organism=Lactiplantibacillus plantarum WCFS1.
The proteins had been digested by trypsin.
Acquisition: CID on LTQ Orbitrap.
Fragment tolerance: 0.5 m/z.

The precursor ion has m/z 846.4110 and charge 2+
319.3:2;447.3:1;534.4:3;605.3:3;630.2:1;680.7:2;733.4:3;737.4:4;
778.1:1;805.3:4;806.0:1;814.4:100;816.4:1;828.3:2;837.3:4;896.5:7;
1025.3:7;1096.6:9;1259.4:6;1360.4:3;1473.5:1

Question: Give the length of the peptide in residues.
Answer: It contains 15 residues.

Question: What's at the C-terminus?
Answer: Residue: arginine (R).

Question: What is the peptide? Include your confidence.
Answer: AM[Oxidation]LTYAEYQASKGSR
Confidence: 0.99

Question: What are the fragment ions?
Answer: y(3) = 319.3, y(4) = 447.3, y(5) = 534.4, y(6) = 605.3, y(7) = 733.4, y(8) = 896.5, y(9) = 1025.3, y(10) = 1096.6, y(11) = 1259.4, y(12) = 1360.4, y(12)++ = 680.7, y(13)++ = 737.4, prec-H2O++ = 837.3

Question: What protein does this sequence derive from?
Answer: Prophage P1 protein 2, mitogenic factor, cell surface lipoprotein (lp_0625, F9UL89), residues 127 to 141.